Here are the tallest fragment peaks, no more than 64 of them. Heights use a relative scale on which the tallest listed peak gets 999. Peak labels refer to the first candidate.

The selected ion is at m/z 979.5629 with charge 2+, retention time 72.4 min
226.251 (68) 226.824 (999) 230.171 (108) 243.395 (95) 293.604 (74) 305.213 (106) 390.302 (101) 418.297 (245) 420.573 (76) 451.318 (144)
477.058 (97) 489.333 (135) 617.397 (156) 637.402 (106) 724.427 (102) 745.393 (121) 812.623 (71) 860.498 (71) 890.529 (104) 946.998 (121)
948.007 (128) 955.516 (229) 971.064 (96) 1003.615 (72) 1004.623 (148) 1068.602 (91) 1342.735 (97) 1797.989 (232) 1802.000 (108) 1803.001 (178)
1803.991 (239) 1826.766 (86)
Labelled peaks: 305.21: tag ion | 390.30: a1 | 418.30: b1 | 451.32: y1 | 489.33: b2 | 617.40: b3 | 637.40: y2 | 724.43: y3 | 890.53: b6 | 955.52: y6 | 971.06: precursor-NH3 2+ | 1003.62: b7 | 1068.60: y7
Candidate: [+304.2071]-LAQSSVLSGSSWK[+304.2071]
Probability: 0.99
PTMs: a TMTpro tag on the N-terminus and a TMTpro tag on K13
Molecular formula: C75[13C]14H146N18[15N]4O26
Backbone bonds with an ion: 8 of 12
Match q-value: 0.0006
Source protein: ASP external chaperone domain-containing protein (Bd0375, Q6MQT5)
Residues: 100-112
Species: Bdellovibrio bacteriovorus
Precursor neutral mass: 1957.111 Da
Stretches of unproven order: S4-V6, S8-S10

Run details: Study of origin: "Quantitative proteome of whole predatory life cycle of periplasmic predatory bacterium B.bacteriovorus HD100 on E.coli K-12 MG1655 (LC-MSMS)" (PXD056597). The sample was obtained from Bdellovibrio bacteriovorus HD100. Sample conditions: strain: HD100 and K-12 MG1655; material: cell pellet; genotype: wild type; medium: Ca/HEPES buffer. enzyme=trypsin. Spectra from Orbitrap Fusion Lumos.